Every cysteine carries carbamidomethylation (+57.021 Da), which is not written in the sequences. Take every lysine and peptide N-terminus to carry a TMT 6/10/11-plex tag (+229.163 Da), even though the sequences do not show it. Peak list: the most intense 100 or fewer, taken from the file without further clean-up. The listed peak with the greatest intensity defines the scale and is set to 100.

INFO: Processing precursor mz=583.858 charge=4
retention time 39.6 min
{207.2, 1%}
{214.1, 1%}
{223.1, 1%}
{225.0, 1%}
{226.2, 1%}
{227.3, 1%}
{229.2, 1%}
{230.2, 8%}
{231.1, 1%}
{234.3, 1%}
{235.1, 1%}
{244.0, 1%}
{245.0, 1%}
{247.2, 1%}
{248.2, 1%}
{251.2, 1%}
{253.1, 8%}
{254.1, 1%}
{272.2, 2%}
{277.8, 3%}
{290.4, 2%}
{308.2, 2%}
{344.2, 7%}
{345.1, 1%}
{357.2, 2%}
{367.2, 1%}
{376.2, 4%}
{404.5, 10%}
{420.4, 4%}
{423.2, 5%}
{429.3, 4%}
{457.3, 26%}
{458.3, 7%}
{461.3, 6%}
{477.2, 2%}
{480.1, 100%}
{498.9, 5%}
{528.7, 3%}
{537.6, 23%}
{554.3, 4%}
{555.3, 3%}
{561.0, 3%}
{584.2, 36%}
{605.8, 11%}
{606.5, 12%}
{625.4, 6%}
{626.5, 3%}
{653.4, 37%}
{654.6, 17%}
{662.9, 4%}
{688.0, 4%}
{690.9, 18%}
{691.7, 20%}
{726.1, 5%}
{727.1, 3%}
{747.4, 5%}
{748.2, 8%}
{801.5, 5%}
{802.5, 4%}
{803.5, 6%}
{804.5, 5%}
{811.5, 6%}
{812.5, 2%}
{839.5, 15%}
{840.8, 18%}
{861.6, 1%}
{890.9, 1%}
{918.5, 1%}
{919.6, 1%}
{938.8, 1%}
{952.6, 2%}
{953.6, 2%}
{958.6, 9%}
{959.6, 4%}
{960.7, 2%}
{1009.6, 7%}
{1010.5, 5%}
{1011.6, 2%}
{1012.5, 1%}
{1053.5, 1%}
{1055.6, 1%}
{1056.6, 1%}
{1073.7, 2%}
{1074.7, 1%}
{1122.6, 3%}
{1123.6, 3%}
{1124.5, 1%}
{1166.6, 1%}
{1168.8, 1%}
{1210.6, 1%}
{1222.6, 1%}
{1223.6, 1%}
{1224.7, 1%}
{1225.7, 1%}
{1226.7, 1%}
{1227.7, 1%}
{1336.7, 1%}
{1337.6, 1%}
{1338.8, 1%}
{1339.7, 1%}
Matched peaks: b1 (344.2); y1 (376.2); a2 (429.3); b2 (457.3); b2 iso1 (458.3); y4^2 (480.1); y5^2 (537.6); b3 (554.3); y6^2 (605.8); a4 (625.4); b4 (653.4); b4 iso1 (654.6); b10^2 (688.0); y8^2 (690.9); y9^2 (747.4); a5 (811.5); b5 (839.5); y10^2 (840.8); b6 (952.6); b6 iso1 (953.6); y4 (958.6); y4 iso1 (959.6); b7 (1009.6); b7 iso1 (1010.5); y5 (1073.7); y5 iso1 (1074.7); b8 (1122.6)
Leading candidate: NLPVWIGLHDPQKK - confident
Formula: C101[13C]12H181N24[15N]3O25
Bond coverage: 11 of 13
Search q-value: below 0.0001
Source protein: Regenerating islet-derived protein 4 (Reg4, Q9D8G5)
Location: 88-101
Taxon: Mus musculus
Measured neutral mass: 2331.403 Da

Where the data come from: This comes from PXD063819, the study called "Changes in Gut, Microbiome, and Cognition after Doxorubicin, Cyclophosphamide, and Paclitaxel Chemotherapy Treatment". Origin (species): Mus musculus. Digestion was done with trypsin. The mass spectrometer used for acquisition was Orbitrap Eclipse. Low-resolution MS/MS; allow 0.5 m/z on fragment masses.